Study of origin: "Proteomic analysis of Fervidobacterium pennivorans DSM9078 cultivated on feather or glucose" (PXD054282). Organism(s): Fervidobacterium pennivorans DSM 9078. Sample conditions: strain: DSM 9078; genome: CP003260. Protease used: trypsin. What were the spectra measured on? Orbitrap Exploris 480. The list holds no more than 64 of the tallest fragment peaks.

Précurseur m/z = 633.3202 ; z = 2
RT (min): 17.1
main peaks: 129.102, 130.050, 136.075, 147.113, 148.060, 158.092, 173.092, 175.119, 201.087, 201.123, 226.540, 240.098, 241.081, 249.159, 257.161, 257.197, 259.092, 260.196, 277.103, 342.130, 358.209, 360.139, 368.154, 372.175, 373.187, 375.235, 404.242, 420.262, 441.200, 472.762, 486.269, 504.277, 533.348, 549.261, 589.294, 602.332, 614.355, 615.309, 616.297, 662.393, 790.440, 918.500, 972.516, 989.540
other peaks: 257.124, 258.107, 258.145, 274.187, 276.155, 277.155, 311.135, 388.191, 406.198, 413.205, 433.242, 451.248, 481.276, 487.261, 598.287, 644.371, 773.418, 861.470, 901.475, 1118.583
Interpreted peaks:
y1 +E: 148.06
y2 +E: 277.10
b2 +KK: 257.20
b3 +Y: 420.26
b4 +L: 533.35
b5 +E: 662.39
b6 +Q: 790.44
b7 +Q: 918.50
b8 +A: 989.54
b9 +E: 1118.58
y1-H2O: 130.05
y2-H2O: 259.09
b5-H2O: 644.37
b6-NH3: 773.42
b7-NH3: 901.48
b7-NH3^2+: 451.25
b8-NH3: 972.52
b8-H2O^2+: 486.27
YLE internal: 406.20
Y immonium: 136.08
Best match: KKYLEQQAEE [0.99]
Mods: none; Formula: C55H88N14O20; Monoisotopic mass: 1264.6299 Da; Matched intensity: 33%; Cleavages seen: 8 of 9; Protein match: Elongation factor G (Ferpe_0029, H9U9J8); Location: 676-685; Taxon: Fervidobacterium pennivorans; Order not fixed by the main ion series: none